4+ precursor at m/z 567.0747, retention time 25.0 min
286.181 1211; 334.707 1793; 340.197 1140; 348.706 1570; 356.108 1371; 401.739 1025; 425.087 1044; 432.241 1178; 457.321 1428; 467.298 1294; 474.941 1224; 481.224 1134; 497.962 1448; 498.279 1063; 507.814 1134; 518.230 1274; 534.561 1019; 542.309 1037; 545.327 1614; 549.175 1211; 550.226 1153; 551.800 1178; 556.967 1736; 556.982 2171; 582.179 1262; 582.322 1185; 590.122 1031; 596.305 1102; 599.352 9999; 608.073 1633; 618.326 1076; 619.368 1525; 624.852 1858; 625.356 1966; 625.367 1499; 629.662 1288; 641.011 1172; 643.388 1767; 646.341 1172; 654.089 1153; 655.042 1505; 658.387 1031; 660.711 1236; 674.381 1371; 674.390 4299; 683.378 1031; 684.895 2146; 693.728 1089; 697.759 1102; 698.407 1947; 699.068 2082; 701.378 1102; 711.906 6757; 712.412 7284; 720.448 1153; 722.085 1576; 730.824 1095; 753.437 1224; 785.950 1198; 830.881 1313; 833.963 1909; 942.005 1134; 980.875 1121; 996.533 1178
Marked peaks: y4 (432.241) | y5 +L (545.327) | y12^2 (619.368) | y15^2 +GGA (711.906) | y15^3 (474.941) | y17^2 +PF (833.963) | y20^3 +KAN (660.711) | y21^3 +L (698.407) | y22^3 +A (722.085) | b3 +TAL (286.181) | b6 +KAN (599.352) | b7^2 +P (348.706) | b20^3 (655.042) | y14-H2O^2 (674.390) | b5-H2O (467.298) | b6-NH3 (582.322) | b7-NH3^2 (340.197) | y15^2 iso1 (712.412)
Call: TALKANPFGGASHAKGIVLEKVG - strong, 90%
PTMs: none
Molecular formula: C102H169N29O29
Calculated monoisotopic mass: 2264.2641 Da
Explained intensity: 44%
Bonds covered: 10 of 22
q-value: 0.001
Taxon: Mus musculus
Order not shown by the fragments: K4-N6, G9-A11, S12-V18, K21-G23

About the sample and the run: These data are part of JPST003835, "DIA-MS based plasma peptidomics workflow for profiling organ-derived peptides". The sample was obtained from Mus musculus. Recorded for this sample: material: liver; extract: endogenous peptide extract. These peptides were analyzed without prior protease digestion. These spectra were measured on timsTOF HT.